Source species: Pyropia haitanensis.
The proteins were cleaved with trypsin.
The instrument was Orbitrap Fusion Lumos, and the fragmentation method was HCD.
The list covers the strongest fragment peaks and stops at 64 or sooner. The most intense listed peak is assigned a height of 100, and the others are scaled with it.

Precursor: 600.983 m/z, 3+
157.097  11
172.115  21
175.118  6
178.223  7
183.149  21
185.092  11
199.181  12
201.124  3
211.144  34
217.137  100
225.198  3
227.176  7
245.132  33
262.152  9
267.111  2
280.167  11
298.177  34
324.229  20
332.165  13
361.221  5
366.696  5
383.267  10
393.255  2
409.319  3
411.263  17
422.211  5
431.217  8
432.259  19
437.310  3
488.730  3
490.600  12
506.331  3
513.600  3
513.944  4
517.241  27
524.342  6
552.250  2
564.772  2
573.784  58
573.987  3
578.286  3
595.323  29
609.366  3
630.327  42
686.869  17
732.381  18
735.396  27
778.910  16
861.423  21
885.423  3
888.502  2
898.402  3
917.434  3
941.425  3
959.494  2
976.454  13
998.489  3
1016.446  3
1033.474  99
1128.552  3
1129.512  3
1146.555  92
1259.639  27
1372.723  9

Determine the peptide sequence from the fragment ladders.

Neutral precursor mass: 1799.927 Da, from m/z 600.983 at charge 3+.

y ions in order from the C-terminus, measured from water plus a proton (19.018):
y1 175.118: +156.100 = R
y2 262.152: +87.034 = S
y3 361.221: +99.069 = V
y4 432.259: +71.038 = A
y5 595.323: +163.064 = Y
y6 732.381: +137.058 = H
y7 861.423: +129.042 = E
y8 976.454: +115.031 = D
y9 1033.474: +57.020 = G
y10 1146.555: +113.081 = L/I
y11 1259.639: +113.084 = L/I
y12 1372.723: +113.084 = L/I
Gap between the last y ion and the whole peptide (MH+): 428.21 = a stretch that the mass alone does not identify

b ladder as read from the N-terminus, with a proton (1.007) as the base:
b2 245.132: +244.125 = a gap that may be F + P, or L/I + M (this step gives no order)
b3 332.165: +87.033 = S

Between the cleavages of b 332.165 and y 1372.723, by the precursor mass: 97.05 = P

Together the steps give <244.125>SPLLLGDEHYAVSR, with each open stretch written as its mass. Any L could be I.

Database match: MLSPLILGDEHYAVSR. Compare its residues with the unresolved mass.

ML accounts for the 244.125 gap (calc. 244.125).
The whole peptide comes to 1799.924 Da, against 1799.927 measured.

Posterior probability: 99%
Fragment assignments: y1 at 175.12; y2 at 262.15; y3 at 361.22; y4 at 432.26; y5 at 595.32; y6 at 732.38; y6^2+ at 366.70; y7 at 861.42; y7^2+ at 431.22; y8 at 976.45; y8^2+ at 488.73; y9 at 1033.47; y9^2+ at 517.24; y10 at 1146.56; y10^2+ at 573.78; y11 at 1259.64; y11^2+ at 630.33; y12 at 1372.72; y12^2+ at 686.87; y13^2+ at 735.40; y13^3+ at 490.60; y14^2+ at 778.91; b2 at 245.13; b3 at 332.17; y7-18^2+ at 422.21; y9-17 at 1016.45; y10-18 at 1128.55; y10-18^2+ at 564.77; a2 at 217.14; internal SP-28 at 157.10; internal PL-28 at 183.15; internal SP at 185.09; internal LI-28 at 199.18; internal LS at 201.12; internal PL at 211.14; internal LI at 227.18; internal EH at 267.11; internal LSP-18 at 280.17; internal LSP at 298.18; internal PLI at 324.23; internal LSPL at 411.26; internal PLILGD at 609.37